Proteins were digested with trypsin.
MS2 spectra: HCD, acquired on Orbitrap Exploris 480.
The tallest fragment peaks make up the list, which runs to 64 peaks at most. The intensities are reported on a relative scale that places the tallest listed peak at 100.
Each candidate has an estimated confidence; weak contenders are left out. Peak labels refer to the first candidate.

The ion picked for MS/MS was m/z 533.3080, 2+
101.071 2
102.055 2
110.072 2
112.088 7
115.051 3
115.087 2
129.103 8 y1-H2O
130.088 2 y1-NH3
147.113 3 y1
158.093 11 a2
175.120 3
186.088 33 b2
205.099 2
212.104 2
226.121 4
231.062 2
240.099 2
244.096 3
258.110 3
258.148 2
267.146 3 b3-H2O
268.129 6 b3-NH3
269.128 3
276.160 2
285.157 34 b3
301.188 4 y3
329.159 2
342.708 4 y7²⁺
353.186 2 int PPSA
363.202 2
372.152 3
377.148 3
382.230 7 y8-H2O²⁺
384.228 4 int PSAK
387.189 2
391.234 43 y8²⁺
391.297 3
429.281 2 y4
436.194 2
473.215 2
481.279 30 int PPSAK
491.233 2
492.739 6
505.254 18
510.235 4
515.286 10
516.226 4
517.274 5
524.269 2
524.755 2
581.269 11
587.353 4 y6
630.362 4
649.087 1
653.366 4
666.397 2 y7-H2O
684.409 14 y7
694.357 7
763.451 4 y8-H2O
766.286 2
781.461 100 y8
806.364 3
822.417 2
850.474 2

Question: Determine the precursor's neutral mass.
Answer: By the relation M = (m/z − 1.00728) × 2, M is 1064.601 Da.

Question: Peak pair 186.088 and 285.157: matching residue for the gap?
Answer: A difference of 99.069 is observed; it matches valine (V), residue mass 99.068.

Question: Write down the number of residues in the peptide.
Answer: It has 11 residues.

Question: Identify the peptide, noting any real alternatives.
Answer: NAVPPSAKPGK (99%)

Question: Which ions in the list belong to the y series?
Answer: y1, y3, y4, y6, y7 and y8.

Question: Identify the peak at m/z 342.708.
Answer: The peak at m/z 342.708 is y7²⁺: the last 7 residues (PSAKPGK), charge 2+.

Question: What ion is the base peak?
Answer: m/z 781.461 = y8; the last 8 residues (PPSAKPGK), charge 1+.